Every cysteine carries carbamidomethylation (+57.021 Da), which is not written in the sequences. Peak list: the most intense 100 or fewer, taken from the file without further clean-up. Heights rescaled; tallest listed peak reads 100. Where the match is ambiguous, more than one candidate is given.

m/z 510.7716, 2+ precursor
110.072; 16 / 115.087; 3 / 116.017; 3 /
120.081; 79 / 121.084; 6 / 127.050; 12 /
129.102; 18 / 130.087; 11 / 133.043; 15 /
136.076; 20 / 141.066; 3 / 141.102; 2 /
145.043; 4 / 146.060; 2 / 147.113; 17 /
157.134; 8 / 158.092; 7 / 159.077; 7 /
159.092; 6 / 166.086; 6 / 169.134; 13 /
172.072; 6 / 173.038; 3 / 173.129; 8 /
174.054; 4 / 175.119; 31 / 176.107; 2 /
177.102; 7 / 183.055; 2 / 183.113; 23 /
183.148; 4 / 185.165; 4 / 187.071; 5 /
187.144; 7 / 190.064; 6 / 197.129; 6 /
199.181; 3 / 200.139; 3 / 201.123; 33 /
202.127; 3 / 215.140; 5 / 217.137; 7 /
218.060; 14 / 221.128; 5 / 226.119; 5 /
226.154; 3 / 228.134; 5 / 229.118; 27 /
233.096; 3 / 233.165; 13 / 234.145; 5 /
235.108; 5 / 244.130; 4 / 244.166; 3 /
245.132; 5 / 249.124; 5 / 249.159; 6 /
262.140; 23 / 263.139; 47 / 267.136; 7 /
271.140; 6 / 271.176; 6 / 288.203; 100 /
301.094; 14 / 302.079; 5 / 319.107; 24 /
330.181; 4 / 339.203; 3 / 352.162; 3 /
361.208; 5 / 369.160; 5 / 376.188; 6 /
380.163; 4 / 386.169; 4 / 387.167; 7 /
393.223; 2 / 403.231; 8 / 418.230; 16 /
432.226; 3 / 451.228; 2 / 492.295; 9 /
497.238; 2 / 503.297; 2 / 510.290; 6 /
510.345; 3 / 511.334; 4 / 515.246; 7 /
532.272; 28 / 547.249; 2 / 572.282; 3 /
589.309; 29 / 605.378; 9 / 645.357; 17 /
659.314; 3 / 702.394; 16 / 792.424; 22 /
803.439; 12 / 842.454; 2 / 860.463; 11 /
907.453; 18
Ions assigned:
147.113  y_1
262.140  y_2
361.208  y_3
418.230  y_4
532.272  y_5
645.357  y_6
792.424  y_7
907.453  y_8
229.118  b_2
376.188  b_3
129.102  y_1-H2O
130.087  y_1-NH3
244.130  y_2-H2O
515.246  y_5-NH3
201.123  a_2
271.140  internal NGV
386.169  internal NGVD
432.226  internal FLNG
120.081  F immonium
121.084  F immonium 13C
202.127  a_2 13C
Ranked matches:
#1 LDFLNGVDK, 0.99
PTMs: none | Formula: C46H73N11O15 | Calculated mass: 1019.5288 Da | Precursor mass error: -0.1 ppm | Explained intensity: 33%

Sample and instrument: Species listed for the study: Spodoptera frugiperda and Trichoplusia ni. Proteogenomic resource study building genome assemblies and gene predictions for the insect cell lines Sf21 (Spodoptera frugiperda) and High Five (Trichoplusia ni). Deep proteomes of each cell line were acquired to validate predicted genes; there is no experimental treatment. Recorded for this sample: strain: Sf21; material: cells; extract: tryptic peptides, high pH reversed-phase prefractionated; method: MaxQuant Andromeda peak list, HCD FTMS. The digest was prepared with trypsin. These are deconvoluted peaks, so an ion of higher charge, the precursor included, can appear at its 1+ m/z.